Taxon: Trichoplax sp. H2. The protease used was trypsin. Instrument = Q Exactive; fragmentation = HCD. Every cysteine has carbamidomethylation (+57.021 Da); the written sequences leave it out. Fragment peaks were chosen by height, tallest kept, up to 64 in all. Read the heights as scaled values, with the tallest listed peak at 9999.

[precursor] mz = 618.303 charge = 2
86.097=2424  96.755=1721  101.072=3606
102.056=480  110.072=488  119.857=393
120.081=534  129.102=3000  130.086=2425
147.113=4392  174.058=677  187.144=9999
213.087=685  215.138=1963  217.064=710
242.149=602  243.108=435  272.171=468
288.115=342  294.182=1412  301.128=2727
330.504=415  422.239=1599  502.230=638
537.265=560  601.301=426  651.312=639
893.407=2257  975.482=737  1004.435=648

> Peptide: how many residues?
11 residues in total.

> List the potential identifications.
  TLQNQNDGAFK (99%)

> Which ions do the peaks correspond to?
147.113 [y1 +K], 294.182 [y2 +F], 422.239 [y4 +GA], 537.265 [y5 +D], 651.312 [y6 +N], 893.407 [y8 +NQ], 215.138 [b2 +TL], 129.102 [y1-H2O], 130.086 [y1-NH3], 1004.435 [y9-NH3], 502.230 [y9-H2O++], 187.144 [a2], 242.149 [internal-LQ], 243.108 [internal-QN], 86.097 [Imm-L/I], 101.072 [Imm-Q], 120.081 [Imm-F]

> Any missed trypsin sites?
Zero missed sites.